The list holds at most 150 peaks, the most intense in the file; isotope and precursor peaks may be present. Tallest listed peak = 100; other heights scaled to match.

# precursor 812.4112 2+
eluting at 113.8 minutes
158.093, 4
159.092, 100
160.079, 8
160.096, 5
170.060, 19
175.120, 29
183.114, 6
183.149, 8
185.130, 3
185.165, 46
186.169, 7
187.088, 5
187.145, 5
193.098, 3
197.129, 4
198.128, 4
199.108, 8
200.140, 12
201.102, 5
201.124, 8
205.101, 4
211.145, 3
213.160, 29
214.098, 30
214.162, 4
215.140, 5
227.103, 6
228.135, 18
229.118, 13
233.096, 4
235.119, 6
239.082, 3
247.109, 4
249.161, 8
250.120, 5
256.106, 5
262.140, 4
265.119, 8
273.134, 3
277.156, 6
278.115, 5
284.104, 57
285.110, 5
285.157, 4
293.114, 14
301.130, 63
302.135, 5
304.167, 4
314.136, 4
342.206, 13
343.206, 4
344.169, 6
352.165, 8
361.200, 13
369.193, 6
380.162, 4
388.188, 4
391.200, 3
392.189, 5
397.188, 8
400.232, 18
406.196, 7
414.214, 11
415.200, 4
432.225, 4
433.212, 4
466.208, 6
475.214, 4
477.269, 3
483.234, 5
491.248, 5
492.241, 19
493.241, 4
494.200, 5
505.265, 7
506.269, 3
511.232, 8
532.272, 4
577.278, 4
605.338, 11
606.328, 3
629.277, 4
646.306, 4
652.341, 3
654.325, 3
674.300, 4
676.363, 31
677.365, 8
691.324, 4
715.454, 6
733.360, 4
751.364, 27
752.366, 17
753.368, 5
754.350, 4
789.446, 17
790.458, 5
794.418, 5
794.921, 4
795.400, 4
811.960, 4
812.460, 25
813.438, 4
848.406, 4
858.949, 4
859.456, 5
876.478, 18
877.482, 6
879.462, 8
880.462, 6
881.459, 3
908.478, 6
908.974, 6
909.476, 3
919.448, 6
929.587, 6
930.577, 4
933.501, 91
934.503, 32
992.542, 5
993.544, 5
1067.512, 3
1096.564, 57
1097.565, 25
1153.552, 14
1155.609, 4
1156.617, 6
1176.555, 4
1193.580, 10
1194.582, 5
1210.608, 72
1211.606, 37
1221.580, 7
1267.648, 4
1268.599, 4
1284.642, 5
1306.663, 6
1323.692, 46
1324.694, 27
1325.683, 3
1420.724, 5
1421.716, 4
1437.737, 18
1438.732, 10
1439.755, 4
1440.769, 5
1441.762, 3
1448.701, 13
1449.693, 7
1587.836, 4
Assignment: WNLNYGSIALMWR (prob. 0.99)
Molecular formula: C76H110N20O18S
Calculated monoisotopic mass: 1622.8028 Da
Precursor mass error: +3.1 ppm
Share of listed intensity explained: 56%
Backbone bonds with an ion: 11 of 12
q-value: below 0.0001
Stretches of unproven order: A9-L10
Identified fragments:
y1-NH3: 158.093
Imm-W: 159.092
Imm-W M+1: 160.096
y1: 175.120
internal-SI-H2O: 183.114
internal-IA: 185.130
internal-NL-CO: 200.140
internal-SI: 201.124
internal-NL: 228.135
internal-NY-CO: 250.120
a2: 273.134
internal-NY: 278.115
b2-NH3: 284.104
b2-NH3 M+1: 285.110
b2: 301.130
b2 M+1: 302.135
y2-NH3: 344.169
y2: 361.200
internal-LNY: 391.200
b3-NH3: 397.188
b3: 414.214
y3-NH3: 475.214
y3: 492.241
y3 M+1: 493.241
b4-NH3: 511.232
b5-NH3: 674.300
y5: 676.363
y5 M+1: 677.365
b5: 691.324
y6: 789.446
y7: 876.478
y7 M+1: 877.482
y8: 933.501
y8 M+1: 934.503
y9: 1096.564
y9 M+1: 1097.565
y10-NH3: 1193.580
y10-NH3 M+1: 1194.582
y10: 1210.608
y10 M+1: 1211.606
y11-NH3: 1306.663
y11: 1323.692
y11 M+1: 1324.694
y12: 1437.737
y12 M+1: 1438.732
Likely interfering peptide: PESAPSLC[+57.0215]TILDPHAWFDPQR/3 at m/z 813.06, with b2 227.103, b3 314.136, y3 400.232, y6 848.406, y7 919.448, y9 1153.552

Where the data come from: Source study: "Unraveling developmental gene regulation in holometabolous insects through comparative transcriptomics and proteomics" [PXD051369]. The sample derives from Bombyx mori. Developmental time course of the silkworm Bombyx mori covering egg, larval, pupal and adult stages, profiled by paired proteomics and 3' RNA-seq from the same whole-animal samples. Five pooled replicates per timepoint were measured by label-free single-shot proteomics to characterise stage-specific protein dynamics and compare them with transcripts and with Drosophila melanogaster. Conditions of this sample: material: whole animal; time: pupa, day 3 post-pupation; stage: pupa. The peptides result from digestion with trypsin. Instrument used: Orbitrap Exploris 480. Fragmentation used: HCD.